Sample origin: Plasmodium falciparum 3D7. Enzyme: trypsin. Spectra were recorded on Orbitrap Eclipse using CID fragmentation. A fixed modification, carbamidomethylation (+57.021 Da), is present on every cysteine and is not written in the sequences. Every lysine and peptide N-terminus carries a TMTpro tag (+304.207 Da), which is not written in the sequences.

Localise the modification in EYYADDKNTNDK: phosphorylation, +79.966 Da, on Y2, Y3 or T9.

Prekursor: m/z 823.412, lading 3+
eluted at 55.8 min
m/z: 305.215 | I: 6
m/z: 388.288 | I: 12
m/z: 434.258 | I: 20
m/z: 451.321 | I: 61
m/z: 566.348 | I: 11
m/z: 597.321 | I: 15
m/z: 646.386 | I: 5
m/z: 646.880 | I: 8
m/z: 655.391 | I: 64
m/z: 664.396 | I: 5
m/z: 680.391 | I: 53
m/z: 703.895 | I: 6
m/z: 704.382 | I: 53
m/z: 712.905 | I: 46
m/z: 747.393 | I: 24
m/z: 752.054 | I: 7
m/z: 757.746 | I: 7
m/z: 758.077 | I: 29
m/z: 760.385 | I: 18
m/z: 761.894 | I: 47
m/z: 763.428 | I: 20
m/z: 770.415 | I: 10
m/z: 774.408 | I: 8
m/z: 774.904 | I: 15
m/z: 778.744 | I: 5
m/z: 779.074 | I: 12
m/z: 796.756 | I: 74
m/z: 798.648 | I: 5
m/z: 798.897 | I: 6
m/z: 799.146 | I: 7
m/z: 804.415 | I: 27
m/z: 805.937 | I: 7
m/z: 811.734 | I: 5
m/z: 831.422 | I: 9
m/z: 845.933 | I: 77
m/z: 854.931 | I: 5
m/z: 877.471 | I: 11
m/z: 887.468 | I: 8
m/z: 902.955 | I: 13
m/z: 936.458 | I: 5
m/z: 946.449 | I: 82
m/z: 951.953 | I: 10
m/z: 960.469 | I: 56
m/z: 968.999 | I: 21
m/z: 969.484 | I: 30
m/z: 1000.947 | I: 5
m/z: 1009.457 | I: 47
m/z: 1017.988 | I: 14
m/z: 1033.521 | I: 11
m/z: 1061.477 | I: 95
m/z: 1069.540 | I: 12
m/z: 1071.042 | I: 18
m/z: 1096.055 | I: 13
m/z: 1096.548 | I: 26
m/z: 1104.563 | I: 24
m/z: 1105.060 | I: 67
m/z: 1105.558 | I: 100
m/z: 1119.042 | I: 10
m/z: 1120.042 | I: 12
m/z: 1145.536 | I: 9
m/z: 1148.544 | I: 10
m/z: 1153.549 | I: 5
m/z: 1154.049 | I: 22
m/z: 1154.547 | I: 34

Fits T9, not Y3: y6^2 at 704.382, b5 at 946.449 and b6 at 1061.477. Looking at y6^2 at 704.382, b5 at 946.449 and b6 at 1061.477, the match is with T9, not with Y2. With the modification at T9, the peptide reads EYYADDKNT[Phospho]NDK.

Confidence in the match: 99%
Interpreted peaks: 451.321 [y1 +K]; 566.348 [y2 +D]; 680.391 [y3 +N]; 704.382 [y6^2 +KNT[Phospho]]; 761.894 [y7^2 +D]; 854.931 [y9^2 +AD]; 936.458 [y10^2 +Y]; 1017.988 [y11^2 +Y]; 434.258 [b1 +E]; 597.321 [b2 +Y]; 760.385 [b3 +Y]; 831.422 [b4 +A]; 946.449 [b5 +D]; 1061.477 [b6 +D]; 747.393 [b7^2 +K]; 804.415 [b8^2 +N]; 1009.457 [b11^2 +T[Phospho]ND]; 763.428 [y4-98]; 877.471 [y5-98]; 655.391 [y6-98^2]; 712.905 [y7-98^2]; 770.415 [y8-98^2]; 805.937 [y9-98^2]; 887.468 [y10-98^2]; 968.999 [y11-98^2]; 845.933 [b9-98^2]; 902.955 [b10-98^2]; 960.469 [b11-98^2]; 1000.947 [b11-17^2]; 305.215 [whole tag]